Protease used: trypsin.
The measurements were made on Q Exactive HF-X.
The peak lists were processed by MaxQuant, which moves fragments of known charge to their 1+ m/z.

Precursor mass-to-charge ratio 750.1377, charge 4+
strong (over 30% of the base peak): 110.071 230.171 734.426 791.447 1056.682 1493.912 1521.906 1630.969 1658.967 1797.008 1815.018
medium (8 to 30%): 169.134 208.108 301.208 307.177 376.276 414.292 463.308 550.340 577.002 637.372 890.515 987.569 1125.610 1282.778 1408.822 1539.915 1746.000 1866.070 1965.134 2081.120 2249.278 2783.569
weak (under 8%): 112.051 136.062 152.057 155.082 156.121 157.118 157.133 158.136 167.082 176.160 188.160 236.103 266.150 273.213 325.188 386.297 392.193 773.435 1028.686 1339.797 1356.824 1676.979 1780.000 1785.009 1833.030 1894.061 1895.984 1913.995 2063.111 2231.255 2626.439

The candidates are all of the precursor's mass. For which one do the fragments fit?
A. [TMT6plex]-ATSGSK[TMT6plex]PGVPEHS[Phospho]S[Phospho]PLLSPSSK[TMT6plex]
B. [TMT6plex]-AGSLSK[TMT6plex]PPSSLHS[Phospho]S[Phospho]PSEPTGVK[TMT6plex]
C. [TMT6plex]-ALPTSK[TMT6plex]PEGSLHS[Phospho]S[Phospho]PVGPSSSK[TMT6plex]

Candidate C: [TMT6plex]-ALPTSK[TMT6plex]PEGSLHS[Phospho]S[Phospho]PVGPSSSK[TMT6plex].

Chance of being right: 0.90
Could also be: [TMT6plex]-ALPTSK[TMT6plex]PEGS[Phospho]LHSS[Phospho]PVGPSSSK[TMT6plex], 0.10
Annotation under the best match: [(376.276, "y1"), (463.308, "y2"), (550.340, "y3"), (637.372, "y4"), (734.426, "y5"), (791.447, "y6"), (890.515, "y7"), (987.569, "y8"), (301.208, "b1"), (414.292, "b2"), (1056.682, "b6"), (1282.778, "b8"), (1339.797, "b9"), (1539.915, "b11"), (1676.979, "b12"), (773.435, "y6-H2O"), (1408.822, "b10-H2O"), (1521.906, "b11-H2O"), (1658.967, "b12-H2O"), (1746.000, "b13-H3PO4"), (273.213, "a1"), (386.297, "a2"), (1028.686, "a6"), (155.082, "GP internal"), (110.071, "Imm-H"), (230.171, "whole tag")]